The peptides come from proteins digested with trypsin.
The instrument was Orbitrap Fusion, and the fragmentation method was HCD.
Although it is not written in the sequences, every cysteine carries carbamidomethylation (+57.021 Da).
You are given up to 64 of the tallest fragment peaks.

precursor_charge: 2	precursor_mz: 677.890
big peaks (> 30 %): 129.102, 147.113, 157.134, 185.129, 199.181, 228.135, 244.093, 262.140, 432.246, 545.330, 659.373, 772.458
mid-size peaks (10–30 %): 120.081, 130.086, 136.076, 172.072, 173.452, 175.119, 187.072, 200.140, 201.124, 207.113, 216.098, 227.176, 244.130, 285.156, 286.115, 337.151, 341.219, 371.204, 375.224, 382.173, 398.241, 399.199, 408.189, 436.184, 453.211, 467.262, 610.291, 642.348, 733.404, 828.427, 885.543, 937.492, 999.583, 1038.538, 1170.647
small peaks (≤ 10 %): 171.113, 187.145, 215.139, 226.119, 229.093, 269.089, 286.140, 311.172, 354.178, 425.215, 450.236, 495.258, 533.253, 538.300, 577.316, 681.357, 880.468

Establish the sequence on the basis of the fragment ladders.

Precursor at m/z 677.890 and 2+, hence neutral mass 1353.765 Da.

y series (read from the C-terminus; start 19.018, water plus a proton):
y1 147.113: +128.095 = K
y2 262.140: +115.027 = D
y3 375.224: +113.084 = L/I
y4 432.246: +57.022 = G
y5 545.330: +113.084 = L/I
y6 659.373: +114.043 = N
y7 772.458: +113.085 = L/I
y8 885.543: +113.085 = L/I
y9 999.583: +114.040 = N
y11 1170.647: +171.064 = a gap, perhaps G + N
Going from the last y ion to the whole peptide (MH+): 184.13 = a gap, perhaps A + L/I

The steps fix [184.13 Da][171.064 Da]NLLNLGLDK, where a mass stands for residues that they leave open. L is written for L/I.

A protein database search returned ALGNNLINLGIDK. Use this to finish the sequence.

AL accounts for the 184.13 gap (calc. 184.121).
GN accounts for the 171.064 gap (calc. 171.064).
Peptide mass: 1353.762 Da (calculated).

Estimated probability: 99%
Ions assigned: a2 157.134, y7 772.458, y6 659.373, y4 432.246, y2 262.140, internal NL 228.135, b2 185.129, y5 545.330, y1-H2O 129.102, y1 147.113, internal LI-CO 199.181, y11 1170.647, y8 885.543, internal LGN 285.156, internal NL-CO 200.140, b5-NH3 453.211, y6-NH3 642.348, internal GNN 286.115, y1-NH3 130.086, internal INLG 398.241, internal LI 227.176, y9 999.583, internal GN 172.072, y2-H2O 244.130, internal LGNN 399.199, internal NLI 341.219, y3 375.224, internal GID 286.140, internal NN 229.093, y11-NH3++ 577.316, internal LG 171.113